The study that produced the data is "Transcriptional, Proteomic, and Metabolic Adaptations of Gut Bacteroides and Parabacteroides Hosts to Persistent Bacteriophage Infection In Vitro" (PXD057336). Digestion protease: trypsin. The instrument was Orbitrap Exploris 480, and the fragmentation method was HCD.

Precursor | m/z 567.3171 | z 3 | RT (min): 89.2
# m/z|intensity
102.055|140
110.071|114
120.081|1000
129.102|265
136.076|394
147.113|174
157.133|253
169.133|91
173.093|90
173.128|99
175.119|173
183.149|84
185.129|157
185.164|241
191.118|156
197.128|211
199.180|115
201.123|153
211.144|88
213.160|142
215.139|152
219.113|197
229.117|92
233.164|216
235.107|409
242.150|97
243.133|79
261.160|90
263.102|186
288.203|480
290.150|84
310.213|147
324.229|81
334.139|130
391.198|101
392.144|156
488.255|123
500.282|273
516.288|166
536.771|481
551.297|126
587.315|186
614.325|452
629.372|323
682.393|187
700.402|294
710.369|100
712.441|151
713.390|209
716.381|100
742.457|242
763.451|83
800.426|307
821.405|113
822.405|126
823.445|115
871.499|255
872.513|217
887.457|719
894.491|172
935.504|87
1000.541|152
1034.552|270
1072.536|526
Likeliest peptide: FAATPVLISSVNPDIR, probability 99%
Modifications: none
Matched intensity: 39%
Bonds covered: 13 of 15
Precursor neutral mass: 1698.929 Da
Marked peaks: 120.081 = imm. F; 175.119 = y1; 191.118 = a2; 219.113 = b2; 288.203 = y2; 290.150 = b3; 310.213 = internal-PVL; 391.198 = b4; 488.255 = b5; 500.282 = y4; 587.315 = b6; 614.325 = y5; 682.393 = b7-H2O; 700.402 = b7; 713.390 = y6; 800.426 = y7; 887.457 = y8; 1000.541 = y9